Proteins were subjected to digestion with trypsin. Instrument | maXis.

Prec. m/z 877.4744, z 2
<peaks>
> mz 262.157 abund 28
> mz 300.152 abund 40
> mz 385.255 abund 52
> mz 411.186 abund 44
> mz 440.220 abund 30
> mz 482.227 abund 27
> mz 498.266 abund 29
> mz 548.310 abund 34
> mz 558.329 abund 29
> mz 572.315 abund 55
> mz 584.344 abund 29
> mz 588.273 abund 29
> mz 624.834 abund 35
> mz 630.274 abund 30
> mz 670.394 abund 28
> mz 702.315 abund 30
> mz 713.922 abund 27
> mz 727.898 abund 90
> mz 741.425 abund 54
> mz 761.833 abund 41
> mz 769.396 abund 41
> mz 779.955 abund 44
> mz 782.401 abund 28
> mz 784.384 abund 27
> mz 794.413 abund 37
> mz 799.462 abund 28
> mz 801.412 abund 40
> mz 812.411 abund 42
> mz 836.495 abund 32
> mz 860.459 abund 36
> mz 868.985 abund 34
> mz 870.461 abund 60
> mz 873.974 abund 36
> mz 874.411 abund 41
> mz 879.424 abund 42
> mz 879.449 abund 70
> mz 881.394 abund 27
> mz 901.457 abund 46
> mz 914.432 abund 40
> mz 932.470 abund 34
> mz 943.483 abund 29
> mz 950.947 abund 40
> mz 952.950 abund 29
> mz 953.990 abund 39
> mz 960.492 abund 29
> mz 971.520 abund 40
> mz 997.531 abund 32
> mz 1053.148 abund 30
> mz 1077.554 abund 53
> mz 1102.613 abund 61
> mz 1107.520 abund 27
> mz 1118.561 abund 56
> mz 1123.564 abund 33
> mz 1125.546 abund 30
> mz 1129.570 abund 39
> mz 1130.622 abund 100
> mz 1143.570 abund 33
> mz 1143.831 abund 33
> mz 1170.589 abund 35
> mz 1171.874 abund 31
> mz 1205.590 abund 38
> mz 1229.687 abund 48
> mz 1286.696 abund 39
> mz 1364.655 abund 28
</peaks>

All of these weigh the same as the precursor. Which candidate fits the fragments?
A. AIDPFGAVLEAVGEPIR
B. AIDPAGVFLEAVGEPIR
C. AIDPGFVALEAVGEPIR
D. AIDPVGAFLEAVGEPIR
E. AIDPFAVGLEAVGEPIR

Answer B: AIDPAGVFLEAVGEPIR.

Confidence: 99%
Fragment matches: {"y(10)": 1130.622, "y(14)^2+": 727.898, "y(8)": 870.461, "y(7)": 741.425, "y(3)": 385.255, "y(11)": 1229.687, "b(3)": 300.152, "y(12)": 1286.696, "y(6)": 670.394}